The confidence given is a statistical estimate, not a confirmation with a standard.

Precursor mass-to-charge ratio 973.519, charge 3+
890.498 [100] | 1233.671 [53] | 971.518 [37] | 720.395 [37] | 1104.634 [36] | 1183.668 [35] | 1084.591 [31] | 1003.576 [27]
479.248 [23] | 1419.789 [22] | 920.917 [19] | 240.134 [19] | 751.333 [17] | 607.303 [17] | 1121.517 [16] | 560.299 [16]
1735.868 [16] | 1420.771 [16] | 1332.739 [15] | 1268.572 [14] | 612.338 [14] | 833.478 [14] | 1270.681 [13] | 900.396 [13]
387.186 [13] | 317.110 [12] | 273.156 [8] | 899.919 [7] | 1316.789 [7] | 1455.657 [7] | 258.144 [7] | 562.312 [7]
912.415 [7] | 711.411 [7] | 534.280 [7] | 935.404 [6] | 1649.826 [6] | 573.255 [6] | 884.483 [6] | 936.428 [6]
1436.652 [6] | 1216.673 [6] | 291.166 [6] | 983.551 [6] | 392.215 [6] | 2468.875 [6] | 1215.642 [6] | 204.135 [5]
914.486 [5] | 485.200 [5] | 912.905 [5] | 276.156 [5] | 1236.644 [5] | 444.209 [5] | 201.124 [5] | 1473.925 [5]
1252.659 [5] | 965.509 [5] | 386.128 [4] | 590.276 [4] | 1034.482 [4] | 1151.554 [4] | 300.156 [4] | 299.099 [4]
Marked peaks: 204.135 -> y2 +GK | 291.166 -> y3 +S | 392.215 -> y4 +T | 479.248 -> y5 +S | 607.303 -> y6 +Q | 720.395 -> y7 +L | 833.478 -> y8 +L | 890.498 -> y9 +G | 1003.576 -> y10 +I | 1104.634 -> y11 +T | 1233.671 -> y12 +E | 1332.739 -> y13 +V | 1419.789 -> y14 +S | 1735.868 -> y17 +SN[Deamidated]N | 201.124 -> b2 +SL | 914.486 -> b10 | 971.518 -> b11 +G | 1084.591 -> b12 +I | 1183.668 -> b13 +V | 1270.681 -> b14 +S | 273.156 -> y3-H2O | 590.276 -> y6-NH3 | 1215.642 -> y12-H2O | 965.509 -> y19-H2O++ | 534.280 -> b12-NH3++ | 240.134 -> int(LSG-H2O) | 258.144 -> int(LSG) | 299.099 -> int(SN[Deamidated]N-H2O) | 317.110 -> int(SN[Deamidated]N)
Likeliest peptide: SLSGKPSGSLGIVSN[Deamidated]NSVETIGLLQSTSGK, probability 55%; or SLSGKPSGSLGIVSNN[Deamidated]SVETIGLLQSTSGK, probability 40%
Source protein: Zinc finger protein 281 (ZNF281, Q9Y2X9)

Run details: Species of origin: Homo sapiens. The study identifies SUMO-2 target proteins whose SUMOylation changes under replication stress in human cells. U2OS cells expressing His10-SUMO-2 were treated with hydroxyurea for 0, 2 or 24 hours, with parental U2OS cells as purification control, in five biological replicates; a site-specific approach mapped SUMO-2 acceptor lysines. The sample: strain: U2OS; treatment: untreated; time: 0 h; extract: His10-SUMO-2 conjugate purification (denaturing). The peptides come from proteins digested with trypsin. MS2 fragmentation method: HCD.